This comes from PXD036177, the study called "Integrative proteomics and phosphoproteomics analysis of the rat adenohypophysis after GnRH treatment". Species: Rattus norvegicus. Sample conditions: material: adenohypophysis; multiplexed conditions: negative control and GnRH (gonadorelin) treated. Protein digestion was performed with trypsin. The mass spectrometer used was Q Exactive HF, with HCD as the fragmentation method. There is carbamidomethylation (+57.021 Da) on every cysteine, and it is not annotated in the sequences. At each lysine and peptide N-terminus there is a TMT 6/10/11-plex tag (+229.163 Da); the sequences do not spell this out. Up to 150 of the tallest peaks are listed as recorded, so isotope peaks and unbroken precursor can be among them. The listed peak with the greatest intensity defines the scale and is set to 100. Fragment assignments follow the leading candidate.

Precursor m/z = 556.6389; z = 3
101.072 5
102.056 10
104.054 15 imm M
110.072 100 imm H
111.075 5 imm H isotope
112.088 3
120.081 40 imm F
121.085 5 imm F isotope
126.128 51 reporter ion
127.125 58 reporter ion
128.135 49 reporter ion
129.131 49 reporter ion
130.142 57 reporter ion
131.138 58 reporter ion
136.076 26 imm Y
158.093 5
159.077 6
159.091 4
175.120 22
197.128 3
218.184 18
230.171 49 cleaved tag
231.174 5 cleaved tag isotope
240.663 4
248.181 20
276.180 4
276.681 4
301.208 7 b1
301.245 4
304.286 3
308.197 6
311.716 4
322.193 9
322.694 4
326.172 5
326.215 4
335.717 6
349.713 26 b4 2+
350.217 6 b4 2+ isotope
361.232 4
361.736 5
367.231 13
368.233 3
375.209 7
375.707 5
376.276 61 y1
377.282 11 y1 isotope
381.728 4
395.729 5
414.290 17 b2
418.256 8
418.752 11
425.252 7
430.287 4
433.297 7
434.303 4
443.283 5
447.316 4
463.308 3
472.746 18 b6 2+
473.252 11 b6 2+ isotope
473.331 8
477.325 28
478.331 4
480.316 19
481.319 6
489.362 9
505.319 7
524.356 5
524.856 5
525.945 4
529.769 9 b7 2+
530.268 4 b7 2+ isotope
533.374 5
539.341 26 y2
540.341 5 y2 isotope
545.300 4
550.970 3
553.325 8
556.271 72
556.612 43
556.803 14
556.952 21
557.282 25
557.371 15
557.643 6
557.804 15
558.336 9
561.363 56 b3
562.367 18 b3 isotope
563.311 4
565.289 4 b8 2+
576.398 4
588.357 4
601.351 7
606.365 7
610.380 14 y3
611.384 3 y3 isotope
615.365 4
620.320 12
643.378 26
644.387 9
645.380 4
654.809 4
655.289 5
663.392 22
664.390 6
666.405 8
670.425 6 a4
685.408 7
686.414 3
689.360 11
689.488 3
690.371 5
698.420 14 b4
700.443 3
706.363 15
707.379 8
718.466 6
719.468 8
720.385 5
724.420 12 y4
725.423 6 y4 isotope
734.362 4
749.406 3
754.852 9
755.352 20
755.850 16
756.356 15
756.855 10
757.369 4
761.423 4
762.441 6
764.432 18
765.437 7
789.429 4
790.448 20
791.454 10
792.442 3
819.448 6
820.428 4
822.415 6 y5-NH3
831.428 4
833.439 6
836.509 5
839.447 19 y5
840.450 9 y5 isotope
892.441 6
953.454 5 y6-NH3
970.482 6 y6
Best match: ALFHMDNAYK (confident, 99%)
PTMs: only the fixed ones
Calculated mass: 1666.8907 Da
Error: +2.5 ppm
Cleavages seen: 9 of 9
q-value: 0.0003
Protein: Xanthine dehydrogenase/oxidase (Xdh, P22985)
Protein positions: 881-890
Organism: Rattus norvegicus
Observed mass: 1666.895 Da
Residues the ladder does not order: none
Probably mixed in: HIYFITGETK (3+, m/z 556.33): y2 477.325, b2 480.316, y3 606.365, b3 643.378, y4 663.392, y5 764.432, b4 790.448